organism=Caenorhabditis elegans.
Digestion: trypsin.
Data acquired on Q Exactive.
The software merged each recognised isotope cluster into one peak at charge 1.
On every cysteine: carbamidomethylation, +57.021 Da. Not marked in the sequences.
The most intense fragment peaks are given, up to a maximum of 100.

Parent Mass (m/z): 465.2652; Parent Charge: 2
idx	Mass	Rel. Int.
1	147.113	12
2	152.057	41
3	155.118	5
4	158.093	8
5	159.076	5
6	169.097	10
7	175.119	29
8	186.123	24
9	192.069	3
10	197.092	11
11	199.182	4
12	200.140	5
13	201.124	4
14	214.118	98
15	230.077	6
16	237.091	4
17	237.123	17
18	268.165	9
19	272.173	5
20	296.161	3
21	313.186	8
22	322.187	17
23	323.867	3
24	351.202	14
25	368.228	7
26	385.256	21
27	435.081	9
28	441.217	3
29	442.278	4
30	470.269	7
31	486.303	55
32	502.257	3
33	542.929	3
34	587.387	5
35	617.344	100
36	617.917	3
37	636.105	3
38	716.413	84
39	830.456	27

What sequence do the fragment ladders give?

For precursor m/z 465.2652 and charge 2+: neutral mass 928.516 Da.

The y series goes from the C-terminus, and its starting value is water plus a proton (19.018):
y1 175.119: +156.101 = R
y3 385.256: +210.137 = a gap that fits L/I + P (order open)
y4 486.303: +101.047 = T
y5 617.344: +131.041 = M
y6 716.413: +99.069 = V
y7 830.456: +114.043 = N
From the final y ion to the whole peptide (MH+): 99.07 = V

b series, reading in from the N-terminus, initial value a proton (1.007):
b2 214.118: +213.111 = a gap that fits G + R, or N + V (order open)
b3 313.186: +99.068 = V

Together the steps give VNVMT[210.137]R, with each open stretch written as its mass.

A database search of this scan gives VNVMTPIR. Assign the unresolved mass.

210.137 Da is PI, whose residues add up to 210.137.
The whole peptide comes to 928.516 Da, against 928.516 measured.

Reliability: 0.99
Peaks accounted for:
158.093  y1-17
175.119  y1
186.123  a2
197.092  b2-17
214.118  b2
296.161  b3-17
313.186  b3
368.228  y3-17
385.256  y3
486.303  y4
617.344  y5
716.413  y6
830.456  y7